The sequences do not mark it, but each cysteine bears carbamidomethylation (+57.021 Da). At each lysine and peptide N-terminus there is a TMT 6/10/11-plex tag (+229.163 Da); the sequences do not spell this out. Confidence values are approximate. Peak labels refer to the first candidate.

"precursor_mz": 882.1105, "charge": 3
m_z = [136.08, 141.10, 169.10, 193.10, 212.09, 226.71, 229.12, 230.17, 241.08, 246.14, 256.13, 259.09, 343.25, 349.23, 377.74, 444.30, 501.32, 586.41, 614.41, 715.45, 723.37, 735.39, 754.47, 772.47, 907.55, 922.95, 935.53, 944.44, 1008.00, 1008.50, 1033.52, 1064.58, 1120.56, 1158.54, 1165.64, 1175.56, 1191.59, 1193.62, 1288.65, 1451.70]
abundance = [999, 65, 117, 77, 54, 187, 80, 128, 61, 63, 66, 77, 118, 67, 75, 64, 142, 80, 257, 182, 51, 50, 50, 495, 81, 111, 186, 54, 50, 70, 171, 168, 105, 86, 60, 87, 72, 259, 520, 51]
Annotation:
246.14  y2
723.37  y7
1033.52  y10
1120.56  y11
1191.59  y12
1288.65  y13
1451.70  y14
343.25  b1
444.30  b2
501.32  b3
614.41  b4
715.45  b5
772.47  b6
935.53  b7
1064.58  b8
1193.62  b9
229.12  y2-NH3
754.47  b6-H2O
586.41  a4
907.55  a7
1165.64  a9
141.10  int. PA-CO
169.10  int. PA
241.08  int. EE-H2O
256.13  int. PAS
259.09  int. EE
136.08  immonium Y
230.17  tag ion
Sequence: ITGITGYEEYPASPNVAVGEVNL and a sodium ion in place of a proton (+21.982 Da), position not fixed by the fragments (probable, 90%)
Precursor neutral mass: 2643.310 Da

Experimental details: Species: Arabidopsis thaliana. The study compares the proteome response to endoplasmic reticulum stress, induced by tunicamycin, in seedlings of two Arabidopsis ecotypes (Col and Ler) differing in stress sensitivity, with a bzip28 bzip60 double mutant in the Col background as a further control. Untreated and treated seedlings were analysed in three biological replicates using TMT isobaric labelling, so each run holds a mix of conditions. Conditions of this sample: material: whole seedlings. For digestion, trypsin was used. Precursors were fragmented using HCD; instrument: Q Exactive.